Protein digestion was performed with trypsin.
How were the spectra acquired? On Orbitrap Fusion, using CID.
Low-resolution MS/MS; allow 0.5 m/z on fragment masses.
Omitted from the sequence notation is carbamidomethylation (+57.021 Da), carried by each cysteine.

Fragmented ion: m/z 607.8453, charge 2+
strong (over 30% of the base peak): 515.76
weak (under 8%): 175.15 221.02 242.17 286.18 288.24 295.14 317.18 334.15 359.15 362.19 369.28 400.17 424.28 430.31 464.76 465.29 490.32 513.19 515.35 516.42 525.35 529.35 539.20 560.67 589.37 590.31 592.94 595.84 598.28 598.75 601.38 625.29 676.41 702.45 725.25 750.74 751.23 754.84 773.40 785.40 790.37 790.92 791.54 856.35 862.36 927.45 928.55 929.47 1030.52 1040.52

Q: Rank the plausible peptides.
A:
* LAPAADFVAALR: 99%

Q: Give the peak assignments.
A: y1 (175.15) | y2 (288.24) | y3 (359.15) | b5 (424.28) | y4 (430.31) | y10 2+ (515.76) | y5 (529.35) | y7-H2O (773.40) | b8 (785.40) | b9 (856.35) | b10 (927.45) | y10 (1030.52)

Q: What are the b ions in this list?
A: b5, b8, b9 and b10.

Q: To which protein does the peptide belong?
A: Indole-3-glycerol phosphate synthase (AB1Y20_009226, A0AB34K0Z5), residues 163 to 174.

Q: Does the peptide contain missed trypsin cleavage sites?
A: No site was missed.

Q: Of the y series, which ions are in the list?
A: y1, y2, y3, y4, y5 and y10.